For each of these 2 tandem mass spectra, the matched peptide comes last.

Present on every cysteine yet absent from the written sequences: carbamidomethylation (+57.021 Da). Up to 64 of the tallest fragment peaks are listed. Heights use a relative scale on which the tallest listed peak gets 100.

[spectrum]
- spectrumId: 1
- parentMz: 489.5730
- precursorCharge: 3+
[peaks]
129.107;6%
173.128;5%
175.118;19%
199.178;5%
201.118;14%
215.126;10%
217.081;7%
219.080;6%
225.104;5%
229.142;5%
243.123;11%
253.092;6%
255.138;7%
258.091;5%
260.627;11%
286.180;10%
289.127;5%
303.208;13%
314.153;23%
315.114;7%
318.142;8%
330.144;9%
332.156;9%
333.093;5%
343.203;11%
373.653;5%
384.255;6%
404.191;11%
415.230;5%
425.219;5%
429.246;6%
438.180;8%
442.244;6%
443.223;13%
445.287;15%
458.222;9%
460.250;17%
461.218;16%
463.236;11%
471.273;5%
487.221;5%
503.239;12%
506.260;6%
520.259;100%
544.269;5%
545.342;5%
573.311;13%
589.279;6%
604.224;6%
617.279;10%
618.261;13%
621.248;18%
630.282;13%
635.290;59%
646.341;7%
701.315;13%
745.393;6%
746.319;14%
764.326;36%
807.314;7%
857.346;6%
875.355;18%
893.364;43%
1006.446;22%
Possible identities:
* KMSLIEEDGCKR with an M+1 precursor - confident, 99%
Calculated monoisotopic mass: 1464.7065 Da
Matched intensity: 65%
Fragment ions: [(175.12, "y1"), (303.21, "y2"), (463.24, "y3"), (520.26, "y4"), (260.63, "y4^2+"), (635.29, "y5"), (318.14, "y5^2+"), (764.33, "y6"), (893.36, "y7"), (1006.45, "y8"), (460.25, "b4"), (286.18, "y2-NH3"), (503.24, "y4-NH3"), (617.28, "y5-H2O"), (618.26, "y5-NH3"), (746.32, "y6-H2O"), (373.65, "y6-H2O^2+"), (875.36, "y7-H2O"), (438.18, "y7-H2O^2+"), (330.14, "b3-NH3"), (442.24, "b4-H2O"), (443.22, "b4-NH3"), (173.13, "int(SL-CO)"), (201.12, "int(SL)"), (219.08, "int(MS)"), (289.13, "int(CK)"), (314.15, "int(MSL-H2O)"), (332.16, "int(MSL)")]

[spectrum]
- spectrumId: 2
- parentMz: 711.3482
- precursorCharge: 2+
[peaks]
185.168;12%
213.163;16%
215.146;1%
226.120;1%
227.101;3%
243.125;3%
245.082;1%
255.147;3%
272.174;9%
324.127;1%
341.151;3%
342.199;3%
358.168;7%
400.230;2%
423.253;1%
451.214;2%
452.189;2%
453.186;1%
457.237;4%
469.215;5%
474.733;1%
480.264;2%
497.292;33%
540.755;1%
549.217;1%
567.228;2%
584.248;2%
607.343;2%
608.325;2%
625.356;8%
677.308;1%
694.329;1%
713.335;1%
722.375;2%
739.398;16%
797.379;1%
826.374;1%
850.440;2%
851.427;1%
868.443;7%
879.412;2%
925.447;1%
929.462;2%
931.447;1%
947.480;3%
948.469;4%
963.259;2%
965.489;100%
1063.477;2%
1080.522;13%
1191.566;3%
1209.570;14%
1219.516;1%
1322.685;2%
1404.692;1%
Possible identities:
* VLEDPENQPQPR - confident, 99%
Calculated monoisotopic mass: 1420.6947 Da
Precursor error: -9.0 ppm
Matched intensity: 90%
Fragment ions: [(272.17, "y2"), (400.23, "y3"), (497.29, "y4"), (625.36, "y5"), (739.40, "y6"), (868.44, "y7"), (965.49, "y8"), (1080.52, "y9"), (540.76, "y9^2+"), (1209.57, "y10"), (1322.69, "y11"), (213.16, "b2"), (342.20, "b3"), (457.24, "b4"), (797.38, "b7"), (925.45, "b8"), (255.15, "y2-NH3"), (480.26, "y4-NH3"), (608.33, "y5-NH3"), (722.38, "y6-NH3"), (850.44, "y7-H2O"), (851.43, "y7-NH3"), (947.48, "y8-H2O"), (948.47, "y8-NH3"), (474.73, "y8-NH3^2+"), (1063.48, "y9-NH3"), (1191.57, "y10-H2O"), (185.17, "a2"), (226.12, "int(QP)"), (245.08, "int(ED)"), (341.15, "int(PEN)"), (358.17, "int(LED)"), (469.22, "int(PENQ)"), (694.33, "int(PENQPQ)")]

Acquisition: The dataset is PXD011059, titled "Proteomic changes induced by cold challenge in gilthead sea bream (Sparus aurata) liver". The sample originates from Sparus aurata. The enzyme used for digestion was trypsin. The instrument was Q-Tof Ultima.